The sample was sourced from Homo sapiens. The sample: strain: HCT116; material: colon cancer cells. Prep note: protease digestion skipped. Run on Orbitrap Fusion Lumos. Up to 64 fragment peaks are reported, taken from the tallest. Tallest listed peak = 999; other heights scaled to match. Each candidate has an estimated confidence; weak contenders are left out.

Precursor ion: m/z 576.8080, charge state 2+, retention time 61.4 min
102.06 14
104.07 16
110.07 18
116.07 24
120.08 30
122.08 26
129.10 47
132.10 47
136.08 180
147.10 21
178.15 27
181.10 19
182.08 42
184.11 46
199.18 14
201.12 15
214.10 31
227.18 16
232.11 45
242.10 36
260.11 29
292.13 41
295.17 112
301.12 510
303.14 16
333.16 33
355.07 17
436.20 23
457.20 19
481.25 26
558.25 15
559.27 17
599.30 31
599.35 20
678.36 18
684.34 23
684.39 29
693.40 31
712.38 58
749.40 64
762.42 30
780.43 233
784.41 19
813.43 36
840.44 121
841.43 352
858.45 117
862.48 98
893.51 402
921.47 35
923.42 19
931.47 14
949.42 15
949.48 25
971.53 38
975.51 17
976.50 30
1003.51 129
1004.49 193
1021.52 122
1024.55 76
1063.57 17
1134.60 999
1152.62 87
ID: QMISRIEYI, probability 99%
Molecular formula: C51H85N13O15S
Calculated monoisotopic mass: 1151.6009 Da
Backbone bonds with an ion: 6 of 8
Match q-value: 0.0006
Peak labels: 102.06 imm(E), 132.10 y1, 136.08 imm(Y), 201.12 internal IS, 232.11 a2, 242.10 b2-H2O, 260.11 b2, 295.17 y2, 599.30 b5-NH3, 693.40 y5, 712.38 b6-NH3, 762.42 y6-H2O, 780.43 y6, 840.44 b7-H2O, 841.43 b7-NH3, 858.45 b7, 893.51 y7, 1003.51 b8-H2O, 1004.49 b8-NH3, 1021.52 b8, 1024.55 y8, 1152.62 p